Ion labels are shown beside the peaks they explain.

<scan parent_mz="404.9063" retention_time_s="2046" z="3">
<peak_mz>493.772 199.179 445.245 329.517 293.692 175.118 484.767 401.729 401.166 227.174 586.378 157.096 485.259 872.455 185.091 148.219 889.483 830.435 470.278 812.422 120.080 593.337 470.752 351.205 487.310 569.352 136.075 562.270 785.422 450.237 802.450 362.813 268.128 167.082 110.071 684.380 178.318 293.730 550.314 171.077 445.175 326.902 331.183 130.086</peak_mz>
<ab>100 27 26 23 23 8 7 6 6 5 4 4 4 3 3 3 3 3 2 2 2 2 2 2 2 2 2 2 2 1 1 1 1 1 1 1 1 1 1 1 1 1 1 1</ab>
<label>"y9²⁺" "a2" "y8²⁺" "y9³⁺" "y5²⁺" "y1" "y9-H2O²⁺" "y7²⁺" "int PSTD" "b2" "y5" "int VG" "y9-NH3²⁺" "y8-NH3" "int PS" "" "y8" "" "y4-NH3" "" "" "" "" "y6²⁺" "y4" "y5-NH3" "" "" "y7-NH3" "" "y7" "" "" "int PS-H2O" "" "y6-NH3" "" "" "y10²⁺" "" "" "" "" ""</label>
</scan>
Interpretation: IIPSTDVGVRR
Chance of being right: 0.99
Molecular formula: C52H93N17O16
Intensity explained: 90%
Backbone bonds with an ion: 8 of 10
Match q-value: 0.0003

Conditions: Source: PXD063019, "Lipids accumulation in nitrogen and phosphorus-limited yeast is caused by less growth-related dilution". Organisms in this study: Yarrowia lipolytica and Rhodotorula toruloides. Recorded for this sample: strain: IFO0880; material: cells; method: label-free data-dependent acquisition, Orbitrap Fusion Lumos. Cleavage enzyme: trypsin. How were the ions fragmented? By HCD.